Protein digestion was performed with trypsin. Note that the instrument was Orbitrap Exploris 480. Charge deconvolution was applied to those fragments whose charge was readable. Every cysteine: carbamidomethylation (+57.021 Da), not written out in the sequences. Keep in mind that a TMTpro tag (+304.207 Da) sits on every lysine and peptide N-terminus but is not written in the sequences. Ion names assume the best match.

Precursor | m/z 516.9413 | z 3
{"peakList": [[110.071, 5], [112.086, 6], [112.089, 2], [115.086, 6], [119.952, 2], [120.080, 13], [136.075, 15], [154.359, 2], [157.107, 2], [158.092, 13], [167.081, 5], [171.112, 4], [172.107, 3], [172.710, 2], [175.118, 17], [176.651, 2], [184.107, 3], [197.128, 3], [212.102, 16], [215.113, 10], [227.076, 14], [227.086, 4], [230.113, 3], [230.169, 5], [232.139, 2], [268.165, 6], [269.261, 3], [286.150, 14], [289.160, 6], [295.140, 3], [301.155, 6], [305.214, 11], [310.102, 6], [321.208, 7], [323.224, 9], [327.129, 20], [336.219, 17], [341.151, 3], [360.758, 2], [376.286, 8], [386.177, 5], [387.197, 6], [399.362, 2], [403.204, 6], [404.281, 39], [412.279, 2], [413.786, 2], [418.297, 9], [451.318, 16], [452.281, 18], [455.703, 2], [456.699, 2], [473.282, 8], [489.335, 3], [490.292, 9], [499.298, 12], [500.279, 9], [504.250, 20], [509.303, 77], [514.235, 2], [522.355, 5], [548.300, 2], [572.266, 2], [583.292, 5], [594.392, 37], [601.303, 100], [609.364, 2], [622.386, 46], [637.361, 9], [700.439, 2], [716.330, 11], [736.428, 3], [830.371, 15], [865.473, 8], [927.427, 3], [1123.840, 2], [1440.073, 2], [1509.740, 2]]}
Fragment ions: y1 +R 175.118; y2 +G 232.139; y3 +G 289.160; y4 +N 403.204; y5 +T 504.250; y6 +P 601.303; y6++ 301.155; y7 +D 716.330; y8 +N 830.371; y9 +P 927.427; b1 +F 452.281; b2 +G 509.303; b3 +L 622.386; y1-H2O 157.107; y1-NH3 158.092; y2-NH3 215.113; y4-NH3 386.177; y6-H2O 583.292; y9-NH3++ 455.703; a3 594.392; internal GL 171.112; internal PN-CO 184.107; internal PN 212.102; internal GLP 268.165; internal PND 327.129; immonium R-NH3 112.086; immonium F 120.080; whole tag 305.214
First choice: FGLPNDPTNGGR, confident
Modified residues: only the fixed ones
Precursor error: +0.2 ppm
Share of listed intensity explained: 61%
Bonds covered: 11 of 11
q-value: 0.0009
Observed mass: 1547.802 Da
Residues whose order the peaks leave open: none